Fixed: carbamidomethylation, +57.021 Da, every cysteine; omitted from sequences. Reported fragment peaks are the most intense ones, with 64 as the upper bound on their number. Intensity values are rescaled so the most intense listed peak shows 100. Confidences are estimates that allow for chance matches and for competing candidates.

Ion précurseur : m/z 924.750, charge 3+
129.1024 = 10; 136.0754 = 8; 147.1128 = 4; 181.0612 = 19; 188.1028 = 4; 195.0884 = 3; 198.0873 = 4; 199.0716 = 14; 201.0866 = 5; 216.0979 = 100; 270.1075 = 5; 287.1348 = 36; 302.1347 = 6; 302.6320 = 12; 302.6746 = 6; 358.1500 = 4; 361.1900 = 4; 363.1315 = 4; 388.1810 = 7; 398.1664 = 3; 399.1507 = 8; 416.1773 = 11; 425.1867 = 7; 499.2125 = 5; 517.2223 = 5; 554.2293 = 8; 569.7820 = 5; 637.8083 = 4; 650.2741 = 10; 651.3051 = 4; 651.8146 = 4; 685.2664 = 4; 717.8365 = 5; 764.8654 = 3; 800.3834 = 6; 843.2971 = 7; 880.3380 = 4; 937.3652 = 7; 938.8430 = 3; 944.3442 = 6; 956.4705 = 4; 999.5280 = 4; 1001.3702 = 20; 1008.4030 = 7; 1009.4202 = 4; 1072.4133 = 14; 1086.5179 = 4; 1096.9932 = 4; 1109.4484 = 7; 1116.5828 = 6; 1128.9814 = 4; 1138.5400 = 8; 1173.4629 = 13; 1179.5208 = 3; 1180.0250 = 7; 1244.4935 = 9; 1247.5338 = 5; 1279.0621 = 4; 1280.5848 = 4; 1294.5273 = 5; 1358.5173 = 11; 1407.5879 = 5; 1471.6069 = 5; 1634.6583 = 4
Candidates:
1. SQAETGEIKGHYLNATAGTCEEMM(ox)K - possible
2. SQAETGEIKGHYLNATAGTCEEM(ox)MK - possible
The fragments leave the site open.
Neutral mass: 2771.228 Da
Peak identities, assuming the first:
- 147.1128: y1
- 425.1867: y3
- 554.2293: y4
- 843.2971: y6
- 944.3442: y7
- 1001.3702: y8
- 1072.4133: y9
- 1173.4629: y10
- 1244.4935: y11
- 1358.5173: y12
- 1471.6069: y13
- 1634.6583: y14
- 1279.0621: y23++
- 216.0979: b2
- 287.1348: b3
- 416.1773: b4
- 517.2223: b5
- 1138.5400: b11
- 569.7820: b11++
- 651.3051: b12++
- 764.8654: b14++
- 800.3834: b15++
- 129.1024: y1-H2O
- 361.1900: y3-CH4SO
- 937.3652: y8-CH4SO
- 1008.4030: y9-CH4SO
- 1109.4484: y10-CH4SO
- 1294.5273: y12-CH4SO
- 198.0873: b2-H2O
- 199.0716: b2-NH3
- 270.1075: b3-NH3
- 398.1664: b4-H2O
- 399.1507: b4-NH3
- 499.2125: b5-H2O
- 685.2664: b7-H2O
- 956.4705: b19-H2O++
- 188.1028: a2
- 388.1810: a4
- 195.0884: internal GH
- 201.0866: internal AE
- 302.1347: internal AET
- 358.1500: internal GHY
- 136.0754: Imm-Y

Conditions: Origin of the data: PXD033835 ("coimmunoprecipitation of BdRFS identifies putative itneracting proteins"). The specimen is from Brachypodium distachyon. Sample conditions: material: leaf; health: healthy; extract: co-immunoprecipitation eluate, in-gel trypsin digest. Cleaved with trypsin. Fragment spectra were generated by HCD and measured on Q Exactive HF.